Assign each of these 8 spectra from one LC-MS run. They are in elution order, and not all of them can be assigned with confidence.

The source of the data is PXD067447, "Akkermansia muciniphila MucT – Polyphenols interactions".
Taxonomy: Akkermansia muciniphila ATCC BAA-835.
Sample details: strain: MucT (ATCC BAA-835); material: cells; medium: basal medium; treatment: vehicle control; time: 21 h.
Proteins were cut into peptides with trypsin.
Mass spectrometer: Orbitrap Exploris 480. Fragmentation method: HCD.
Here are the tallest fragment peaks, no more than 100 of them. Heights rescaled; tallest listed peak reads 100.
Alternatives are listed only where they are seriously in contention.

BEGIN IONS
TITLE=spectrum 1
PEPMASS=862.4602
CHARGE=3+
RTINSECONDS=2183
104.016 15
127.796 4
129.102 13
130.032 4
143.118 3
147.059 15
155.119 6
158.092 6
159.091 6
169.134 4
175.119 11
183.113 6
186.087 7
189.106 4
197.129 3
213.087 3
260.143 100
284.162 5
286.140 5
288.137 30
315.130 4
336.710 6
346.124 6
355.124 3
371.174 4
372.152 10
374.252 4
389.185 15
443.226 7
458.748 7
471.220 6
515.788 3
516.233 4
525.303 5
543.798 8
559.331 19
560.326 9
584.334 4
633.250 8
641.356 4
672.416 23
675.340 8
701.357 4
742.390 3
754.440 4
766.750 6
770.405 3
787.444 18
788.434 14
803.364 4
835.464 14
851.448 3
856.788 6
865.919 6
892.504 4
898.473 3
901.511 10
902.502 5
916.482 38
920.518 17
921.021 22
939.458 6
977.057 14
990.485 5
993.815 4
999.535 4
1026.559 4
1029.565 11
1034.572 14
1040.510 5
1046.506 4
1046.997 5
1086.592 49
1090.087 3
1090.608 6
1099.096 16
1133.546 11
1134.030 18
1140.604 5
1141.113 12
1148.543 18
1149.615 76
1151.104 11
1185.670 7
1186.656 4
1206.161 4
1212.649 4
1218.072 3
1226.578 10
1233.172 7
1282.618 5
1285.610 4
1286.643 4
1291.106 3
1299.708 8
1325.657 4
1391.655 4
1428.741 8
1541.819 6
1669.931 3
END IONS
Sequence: C[+71.0371]ITEDLGIKLENVGIEDLGQAKR
Chance of being right: 90%
Modified residues: propionamide on C1
Molecular formula: C110H189N31O38S
Explained peaks: 175.119 y1 +R, 374.252 y3 +AK, 559.331 y5 +GQ, 672.416 y6 +L, 336.710 y6^2, 787.444 y7 +D, 916.482 y8 +E, 458.748 y8^2, 1029.565 y9 +I, 1086.592 y10 +G, 543.798 y10^2, 1185.670 y11 +V, 1299.708 y12 +N, 1428.741 y13 +E, 1541.819 y14 +L, 1669.931 y15 +K, 835.464 y15^2, 920.518 y17^2 +GI, 977.057 y18^2 +L, 1034.572 y19^2 +D, 1099.096 y20^2 +E, 1149.615 y21^2 +T, 766.750 y21^3, 1206.161 y22^2 +I, 288.137 b2 +C[+71.0371]I, 389.185 b3 +T, 633.250 b5 +ED, 803.364 b7 +LG, 158.092 y1-NH3, 770.405 y7-NH3, 898.473 y8-H2O, 584.334 y11-H2O^2, 641.356 y12-H2O^2, 1090.087 y20-H2O^2, 1141.113 y21-NH3^2, 371.174 b3-H2O, 1140.604 b10-NH3, 147.059 a1, 260.143 a2, 856.788 prec-NH3^3, 186.087 int GQ, 286.140 int DLG, 346.124 int TED, 921.021 y17^2 M+1

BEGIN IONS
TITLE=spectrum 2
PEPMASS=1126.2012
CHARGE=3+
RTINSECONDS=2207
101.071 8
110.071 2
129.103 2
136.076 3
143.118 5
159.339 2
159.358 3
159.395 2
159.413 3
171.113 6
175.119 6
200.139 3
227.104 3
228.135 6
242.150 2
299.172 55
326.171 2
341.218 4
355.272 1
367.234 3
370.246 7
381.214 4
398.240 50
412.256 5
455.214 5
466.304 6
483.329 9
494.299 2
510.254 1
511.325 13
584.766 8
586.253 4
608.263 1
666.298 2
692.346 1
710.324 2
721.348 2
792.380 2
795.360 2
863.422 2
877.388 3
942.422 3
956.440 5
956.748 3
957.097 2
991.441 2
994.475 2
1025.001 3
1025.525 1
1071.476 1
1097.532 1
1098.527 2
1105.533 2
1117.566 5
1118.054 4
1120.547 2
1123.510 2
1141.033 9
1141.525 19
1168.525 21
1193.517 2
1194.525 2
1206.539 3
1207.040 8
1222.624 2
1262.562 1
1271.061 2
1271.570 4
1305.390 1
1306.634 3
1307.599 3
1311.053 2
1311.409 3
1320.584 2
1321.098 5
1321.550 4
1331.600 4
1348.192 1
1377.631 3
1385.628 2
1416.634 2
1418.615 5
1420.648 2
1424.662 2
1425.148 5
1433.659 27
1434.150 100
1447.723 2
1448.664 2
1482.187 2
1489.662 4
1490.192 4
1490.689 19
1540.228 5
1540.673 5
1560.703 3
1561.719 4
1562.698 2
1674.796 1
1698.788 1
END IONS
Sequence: GIQVLPEVEMPGHNMALAASYPEFCC[+71.0371]NTKR
Chance of being right: 70%
Runners-up: another sequence or form, probability 30%
Explained peaks: 175.119 y1 +R, 692.346 y5, 795.360 y6 +C, 942.422 y7 +F, 1071.476 y8 +E, 1168.525 y9 +P, 584.766 y9^2, 1331.600 y10 +Y, 666.298 y10^2, 1418.615 y11 +S, 1489.662 y12 +A, 1560.703 y13 +A, 1141.033 y20^2, 1206.539 y21^2 +M, 1271.061 y22^2 +E, 1320.584 y23^2 +V, 1433.659 y25^2 +PE, 1490.192 y26^2 +L, 171.113 b2 +GI, 299.172 b3 +Q, 398.240 b4 +V, 511.325 b5 +L, 1262.562 y22-NH3^2, 1425.148 y25-NH3^2, 381.214 b4-NH3, 494.299 b5-NH3, 143.118 a2, 370.246 a4, 483.329 a5, 200.139 int QV-CO, 227.104 int PE, 228.135 int QV, 242.150 int IQ, 326.171 int PEV, 341.218 int IQV, 455.214 int PEVE, 586.253 int PEVEM, 608.263 int PGHNMA, 101.071 immonium Q, 110.071 immonium H, 136.076 immonium Y, 1141.525 y20^2 M+1, 1207.040 y21^2 M+1, 1271.570 y22^2 M+1, 1561.719 y13 M+1

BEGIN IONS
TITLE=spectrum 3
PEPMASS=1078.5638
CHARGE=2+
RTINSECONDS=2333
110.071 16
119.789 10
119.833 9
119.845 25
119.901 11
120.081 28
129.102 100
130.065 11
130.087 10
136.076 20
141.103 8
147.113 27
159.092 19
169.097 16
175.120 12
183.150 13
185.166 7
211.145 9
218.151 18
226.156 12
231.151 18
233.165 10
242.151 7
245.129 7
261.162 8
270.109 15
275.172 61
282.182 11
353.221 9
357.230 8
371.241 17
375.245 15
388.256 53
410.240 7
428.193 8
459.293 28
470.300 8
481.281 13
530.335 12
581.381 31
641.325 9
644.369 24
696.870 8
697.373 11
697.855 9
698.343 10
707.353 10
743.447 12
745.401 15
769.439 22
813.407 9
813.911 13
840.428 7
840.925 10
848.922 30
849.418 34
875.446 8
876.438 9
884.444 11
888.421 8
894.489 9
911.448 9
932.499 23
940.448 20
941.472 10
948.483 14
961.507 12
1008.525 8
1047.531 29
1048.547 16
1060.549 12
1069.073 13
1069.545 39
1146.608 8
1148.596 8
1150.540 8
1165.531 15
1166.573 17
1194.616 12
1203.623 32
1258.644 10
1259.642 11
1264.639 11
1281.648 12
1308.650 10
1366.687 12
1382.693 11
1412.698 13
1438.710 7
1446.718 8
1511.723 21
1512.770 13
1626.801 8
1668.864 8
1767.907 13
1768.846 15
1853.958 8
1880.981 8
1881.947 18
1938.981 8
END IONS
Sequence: FLNTYVRNWSMVNAALGAK as its M+1 isotope
Chance of being right: 98%
Modified residues: none
Molecular formula: C98H151N27O26S
Explained peaks: 147.113 y1 +K, 218.151 y2 +A, 275.172 y3 +G, 388.256 y4 +L, 459.293 y5 +A, 530.335 y6 +A, 644.369 y7 +N, 743.447 y8 +V, 961.507 y10 +SM, 840.428 y15^2, 261.162 b2 +FL, 894.489 b7, 1008.525 b8 +N, 1194.616 b9 +W, 1281.648 b10 +S, 641.325 b10^2, 1412.698 b11 +M, 1511.723 b12 +V, 813.407 b13^2 +N, 848.922 b14^2 +A, 884.444 b15^2 +A, 1880.981 b16 +L, 129.102 y1-H2O, 130.087 y1-NH3, 698.343 b11-NH3^2, 875.446 b15-H2O^2, 233.165 a2, 1069.073 prec-H2O^2, 1069.545 prec-NH3^2, 242.151 int ALG, 120.081 immonium F, 136.076 immonium Y, 159.092 immonium W, 813.911 b13^2 M+1, 840.925 y15^2 M+1, 849.418 b14^2 M+1

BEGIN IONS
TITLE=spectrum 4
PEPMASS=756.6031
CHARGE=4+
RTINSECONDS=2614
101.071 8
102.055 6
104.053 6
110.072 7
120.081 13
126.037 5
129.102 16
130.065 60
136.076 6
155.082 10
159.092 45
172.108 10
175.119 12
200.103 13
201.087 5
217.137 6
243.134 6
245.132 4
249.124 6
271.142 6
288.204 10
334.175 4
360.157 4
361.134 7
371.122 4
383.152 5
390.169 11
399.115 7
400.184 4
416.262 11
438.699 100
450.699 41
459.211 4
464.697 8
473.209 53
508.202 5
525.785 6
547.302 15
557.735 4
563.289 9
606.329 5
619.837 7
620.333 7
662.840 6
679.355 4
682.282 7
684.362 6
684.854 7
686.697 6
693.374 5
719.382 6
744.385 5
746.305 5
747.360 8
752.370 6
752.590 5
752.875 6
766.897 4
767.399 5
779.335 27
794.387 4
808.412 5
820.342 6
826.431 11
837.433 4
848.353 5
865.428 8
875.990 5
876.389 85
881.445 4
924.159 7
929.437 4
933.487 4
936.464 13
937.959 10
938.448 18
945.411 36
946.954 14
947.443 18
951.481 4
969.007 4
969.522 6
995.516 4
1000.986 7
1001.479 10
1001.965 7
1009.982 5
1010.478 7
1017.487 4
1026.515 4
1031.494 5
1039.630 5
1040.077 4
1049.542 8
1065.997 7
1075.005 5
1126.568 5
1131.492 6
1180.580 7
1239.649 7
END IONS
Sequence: not identified

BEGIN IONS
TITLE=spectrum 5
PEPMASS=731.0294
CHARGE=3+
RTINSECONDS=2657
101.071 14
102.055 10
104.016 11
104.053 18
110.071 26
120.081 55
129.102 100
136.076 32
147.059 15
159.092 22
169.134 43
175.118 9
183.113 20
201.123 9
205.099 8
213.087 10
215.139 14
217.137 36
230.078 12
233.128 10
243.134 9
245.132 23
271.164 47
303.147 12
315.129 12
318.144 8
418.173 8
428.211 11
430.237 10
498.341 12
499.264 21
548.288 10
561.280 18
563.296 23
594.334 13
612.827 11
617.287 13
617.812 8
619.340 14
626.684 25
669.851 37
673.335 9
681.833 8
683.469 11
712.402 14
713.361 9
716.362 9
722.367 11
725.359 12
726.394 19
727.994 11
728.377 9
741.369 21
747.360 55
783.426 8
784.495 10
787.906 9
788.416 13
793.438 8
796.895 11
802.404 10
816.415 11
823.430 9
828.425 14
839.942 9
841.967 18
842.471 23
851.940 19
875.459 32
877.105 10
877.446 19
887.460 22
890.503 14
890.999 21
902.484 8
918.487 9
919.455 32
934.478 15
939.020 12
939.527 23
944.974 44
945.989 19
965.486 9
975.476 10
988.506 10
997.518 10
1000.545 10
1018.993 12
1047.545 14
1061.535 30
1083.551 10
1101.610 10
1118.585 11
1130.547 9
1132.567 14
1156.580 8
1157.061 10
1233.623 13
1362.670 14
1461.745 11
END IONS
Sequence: C[+71.0371]KDAGAIVETAWKWMTGPR
Chance of being right: 60%
Runners-up: another sequence or form, probability 40%
Explained peaks: 175.118 y1 +R, 430.237 y4 +TGP, 561.280 y5 +M, 747.360 y6 +W, 875.459 y7 +K, 1061.535 y8 +W, 1132.567 y9 +A, 1233.623 y10 +T, 1362.670 y11 +E, 681.833 y11^2, 1461.745 y12 +V, 787.906 y13^2 +I, 823.430 y14^2 +A, 851.940 y15^2 +G, 887.460 y16^2 +A, 944.974 y17^2 +D, 303.147 b2 +C[+71.0371]K, 418.173 b3 +D, 1130.547 b11, 722.367 y12-H2O^2, 147.059 a1, 725.359 prec-NH3^3, 315.129 int DAGA, 102.055 immonium E, 104.053 immonium M, 159.092 immonium W

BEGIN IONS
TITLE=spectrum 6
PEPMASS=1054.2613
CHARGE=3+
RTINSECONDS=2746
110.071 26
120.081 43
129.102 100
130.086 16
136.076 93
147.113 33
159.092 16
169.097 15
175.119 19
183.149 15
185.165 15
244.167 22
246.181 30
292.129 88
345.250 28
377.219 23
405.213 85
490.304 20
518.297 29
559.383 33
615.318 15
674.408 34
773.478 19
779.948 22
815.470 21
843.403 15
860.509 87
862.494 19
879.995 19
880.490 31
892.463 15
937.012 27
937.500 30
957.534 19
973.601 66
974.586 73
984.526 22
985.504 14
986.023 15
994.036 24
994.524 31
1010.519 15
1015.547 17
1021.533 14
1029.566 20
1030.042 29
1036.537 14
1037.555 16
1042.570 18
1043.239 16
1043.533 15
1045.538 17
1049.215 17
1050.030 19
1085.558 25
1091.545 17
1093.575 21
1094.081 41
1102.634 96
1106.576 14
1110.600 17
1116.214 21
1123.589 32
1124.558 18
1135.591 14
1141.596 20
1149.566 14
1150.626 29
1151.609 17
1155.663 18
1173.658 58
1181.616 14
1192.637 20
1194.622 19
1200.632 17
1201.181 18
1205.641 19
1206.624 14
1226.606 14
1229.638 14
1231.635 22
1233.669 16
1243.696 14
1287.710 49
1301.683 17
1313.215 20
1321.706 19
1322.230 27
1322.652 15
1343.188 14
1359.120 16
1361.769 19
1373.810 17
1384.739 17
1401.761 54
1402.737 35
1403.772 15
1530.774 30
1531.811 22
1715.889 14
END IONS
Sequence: GAYLLNKTLKSALANAENNAELSVDTLVVK as its M+1 isotope
Chance of being right: 90%
Modified residues: none
Molecular formula: C139H235N37O46
Explained peaks: 147.113 y1 +K, 246.181 y2 +V, 345.250 y3 +V, 559.383 y5 +TL, 674.408 y6 +D, 773.478 y7 +V, 860.509 y8 +S, 973.601 y9 +L, 1102.634 y10 +E, 1173.658 y11 +A, 1287.710 y12 +N, 1401.761 y13 +N, 1530.774 y14 +E, 1715.889 y16 +NA, 986.023 y19^2 +ALA, 1093.575 y21^2 +KS, 1200.632 y23^2 +TL, 1321.706 y25^2 +NK, 292.129 b3 +GAY, 405.213 b4 +L, 518.297 b5 +L, 974.586 b9, 1373.810 b13, 779.948 b15^2 +AN, 815.470 b16^2 +A, 879.995 b17^2 +E, 937.012 b18^2 +N, 994.036 b19^2 +N, 1029.566 b20^2 +A, 1094.081 b21^2 +E, 1150.626 b22^2 +L, 129.102 y1-H2O, 130.086 y1-NH3, 1155.663 y11-H2O, 1384.739 y13-NH3, 1313.215 y25-NH3^2, 615.318 b6-NH3, 957.534 b9-NH3, 1243.696 b12-NH3, 985.504 b19-NH3^2, 1085.558 b21-NH3^2, 1141.596 b22-H2O^2, 1343.188 b26-NH3^2, 377.219 a4, 490.304 a5, 136.076 immonium Y, 880.490 b17^2 M+1

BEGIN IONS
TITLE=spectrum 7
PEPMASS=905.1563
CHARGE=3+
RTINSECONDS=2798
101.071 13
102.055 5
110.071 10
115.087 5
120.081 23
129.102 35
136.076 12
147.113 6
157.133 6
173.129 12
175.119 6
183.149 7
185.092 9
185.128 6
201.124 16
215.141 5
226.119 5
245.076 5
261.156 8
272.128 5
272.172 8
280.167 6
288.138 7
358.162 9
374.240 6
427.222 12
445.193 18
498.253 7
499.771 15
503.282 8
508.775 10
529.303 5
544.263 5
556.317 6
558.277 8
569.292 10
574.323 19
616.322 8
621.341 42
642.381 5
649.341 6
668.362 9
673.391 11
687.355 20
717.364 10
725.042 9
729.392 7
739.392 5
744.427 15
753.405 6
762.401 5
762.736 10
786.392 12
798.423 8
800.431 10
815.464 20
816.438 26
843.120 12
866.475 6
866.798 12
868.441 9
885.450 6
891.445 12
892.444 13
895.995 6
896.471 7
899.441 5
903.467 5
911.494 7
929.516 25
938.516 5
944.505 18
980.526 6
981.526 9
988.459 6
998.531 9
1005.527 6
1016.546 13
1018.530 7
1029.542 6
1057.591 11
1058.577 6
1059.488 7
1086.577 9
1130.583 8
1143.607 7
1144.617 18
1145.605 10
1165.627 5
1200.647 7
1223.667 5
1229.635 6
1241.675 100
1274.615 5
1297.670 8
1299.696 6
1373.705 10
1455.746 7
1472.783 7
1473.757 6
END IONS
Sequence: IC[+71.0371]KEATVISIEDVPSLEAAVAELNK
Chance of being right: 70%
Runners-up: another sequence or form, probability 30%
Explained peaks: 147.113 y1 +K, 261.156 y2 +N, 374.240 y3 +L, 503.282 y4 +E, 574.323 y5 +A, 673.391 y6 +V, 744.427 y7 +A, 815.464 y8 +A, 944.505 y9 +E, 1057.591 y10 +L, 529.303 y10^2, 1144.617 y11 +S, 1241.675 y12 +P, 621.341 y12^2, 288.138 b2 +IC[+71.0371], 616.322 b5 +KEA, 717.364 b6 +T, 816.438 b7 +V, 929.516 b8 +I, 1016.546 b9 +S, 508.775 b9^2, 1373.705 b12 +IED, 687.355 b12^2, 1472.783 b13 +V, 129.102 y1-H2O, 556.317 y5-H2O, 1223.667 y12-H2O, 798.423 b7-H2O, 911.494 b8-H2O, 998.531 b9-H2O, 499.771 b9-H2O^2, 173.129 int TV-CO, 185.092 int PS, 201.124 int TV, 245.076 int ED, 358.162 int IED, 427.222 int PSLE, 445.193 int SIED, 498.253 int PSLEA, 569.292 int PSLEAA, 102.055 immonium E

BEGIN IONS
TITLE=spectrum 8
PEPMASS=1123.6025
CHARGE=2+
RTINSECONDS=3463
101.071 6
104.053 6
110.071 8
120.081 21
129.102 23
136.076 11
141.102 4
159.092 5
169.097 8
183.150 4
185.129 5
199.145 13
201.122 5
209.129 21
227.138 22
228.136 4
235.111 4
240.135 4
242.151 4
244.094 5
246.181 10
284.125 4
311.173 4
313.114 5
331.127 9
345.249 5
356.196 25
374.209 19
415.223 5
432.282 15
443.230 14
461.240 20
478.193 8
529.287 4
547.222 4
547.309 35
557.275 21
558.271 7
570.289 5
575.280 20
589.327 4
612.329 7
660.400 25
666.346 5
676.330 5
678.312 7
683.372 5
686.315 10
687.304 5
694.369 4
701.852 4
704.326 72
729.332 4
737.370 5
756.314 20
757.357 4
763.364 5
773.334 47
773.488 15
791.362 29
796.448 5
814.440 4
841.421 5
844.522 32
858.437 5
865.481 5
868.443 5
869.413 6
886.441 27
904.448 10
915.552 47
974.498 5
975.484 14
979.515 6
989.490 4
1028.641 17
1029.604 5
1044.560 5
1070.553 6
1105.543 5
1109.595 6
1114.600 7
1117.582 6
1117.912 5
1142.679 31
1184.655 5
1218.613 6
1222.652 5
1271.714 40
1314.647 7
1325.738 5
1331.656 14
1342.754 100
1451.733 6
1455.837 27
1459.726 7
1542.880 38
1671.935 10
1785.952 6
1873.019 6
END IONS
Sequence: [+26.0157]-LSFSNESIAENIAALIDSVVK
Chance of being right: 80%
Runners-up: another sequence or form, probability 20%
Explained peaks: 246.181 y2 +VK, 345.249 y3 +V, 432.282 y4 +S, 547.309 y5 +D, 660.400 y6 +I, 773.488 y7 +L, 844.522 y8 +A, 915.552 y9 +A, 1028.641 y10 +I, 1142.679 y11 +N, 1271.714 y12 +E, 1342.754 y13 +A, 1455.837 y14 +I, 1542.880 y15 +S, 1671.935 y16 +E, 1785.952 y17 +N, 1873.019 y18 +S, 227.138 b2 +[+26.0157]-LS, 374.209 b3 +F, 461.240 b4 +S, 575.280 b5 +N, 704.326 b6 +E, 791.362 b7 +S, 904.448 b8 +I, 975.484 b9 +A, 1331.656 b12 +ENI, 129.102 y1-H2O, 1325.738 y13-NH3, 209.129 b2-H2O, 356.196 b3-H2O, 443.230 b4-H2O, 557.275 b5-H2O, 686.315 b6-H2O, 687.304 b6-NH3, 773.334 b7-H2O, 886.441 b8-H2O, 1314.647 b12-NH3, 199.145 a2, 676.330 a6, 763.364 a7, 1114.600 prec-H2O^2, 185.129 int IA, 201.122 int SI, 228.136 int NI, 244.094 int NE, 313.114 int SNE-H2O, 331.127 int SNE, 478.193 int FSNE, 120.081 immonium F